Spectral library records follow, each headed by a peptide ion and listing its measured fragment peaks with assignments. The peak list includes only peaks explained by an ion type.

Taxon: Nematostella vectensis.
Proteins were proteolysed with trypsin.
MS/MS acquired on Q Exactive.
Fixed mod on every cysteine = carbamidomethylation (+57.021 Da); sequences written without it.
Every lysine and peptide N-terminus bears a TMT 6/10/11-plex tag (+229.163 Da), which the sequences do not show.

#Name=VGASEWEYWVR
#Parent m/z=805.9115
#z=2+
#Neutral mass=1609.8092
[102.055,11] (immonium E)
[112.087,5] (immonium R-NH3)
[157.108,2] (y1-H2O)
[158.092,7] (y1-NH3)
[159.091,55] (immonium W)
[175.118,61] (y1)
[230.169,100] (cleaved tag)
[257.160,11] (y2-NH3)
[274.186,5] (y2)
[286.154,2] (int WV)
[301.242,30] (a1)
[316.129,4] (int EW)
[322.153,2] (int YW-CO)
[329.237,23] (b1)
[350.149,6] (int YW)
[358.263,2] (a2)
[386.259,11] (b2)
[429.302,5] (a3)
[443.238,10] (y3-NH3)
[457.295,11] (b3)
[460.264,6] (y3)
[479.190,3] (int WEY)
[544.328,8] (b4)
[606.301,2] (y4-NH3)
[623.328,30] (y4)
[645.373,6] (a5)
[673.369,29] (b5)
[752.370,4] (y5)
[796.905,6] (p-H2O++)
[831.453,4] (a6)
[859.445,16] (b6)
[938.449,17] (y6)
[960.495,4] (a7)
[970.481,2] (b7-H2O)
[988.490,47] (b7)
[1049.488,2] (y7-H2O)
[1067.490,4] (y7)
[1123.557,8] (a8)
[1151.553,29] (b8)
[1154.521,9] (y8)
[1225.563,6] (y9)
[1282.580,42] (y10)
[1309.638,4] (a9)
[1337.629,8] (b9)
//
Estimated confidence: near certain, 99%

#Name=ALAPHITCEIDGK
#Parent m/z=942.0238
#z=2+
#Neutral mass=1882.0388
[110.071,7] (immonium H)
[207.124,4] (int PH-CO)
[223.155,4] (int HI-CO)
[230.169,55] (cleaved tag)
[235.118,31] (int PH)
[251.149,5] (int HI)
[273.211,14] (a1)
[301.206,45] (b1)
[306.155,3] (int APH)
[348.202,6] (int PHI)
[376.275,10] (y1)
[386.295,16] (a2)
[414.290,78] (b2)
[419.239,2] (int LAPH)
[433.296,94] (y2)
[449.250,2] (int PHIT)
[457.332,15] (a3)
[485.327,100] (b3)
[504.211,2] (int ITCE)
[548.322,18] (y3)
[582.379,5] (b4)
[609.280,2] (int PHITC)
[611.824,2] (b9++)
[642.333,2] (y9-H2O++)
[651.337,8] (y9++)
[661.406,14] (y4)
[690.860,3] (y10-H2O++)
[691.442,10] (a5)
[719.437,29] (b5)
[735.380,4] (y11++)
[738.321,6] (int PHITCE)
[790.447,7] (y5)
[791.923,3] (y12++)
[804.527,9] (a6)
[832.520,12] (b6)
[915.557,2] (b7-H2O)
[933.018,6] (p-H2O++)
[950.479,13] (y6)
[1033.511,3] (y7-H2O)
[1051.526,48] (y7)
[1093.598,2] (b8)
[1146.594,2] (y8-H2O)
[1164.610,23] (y8)
[1194.642,2] (a9)
[1222.642,6] (b9)
[1301.669,10] (y9)
[1335.729,3] (b10)
[1380.709,5] (y10-H2O)
[1398.720,76] (y10)
[1450.752,22] (b11)
[1469.758,10] (y11)
[1582.841,5] (y12)
//
Estimated confidence: near certain, 99%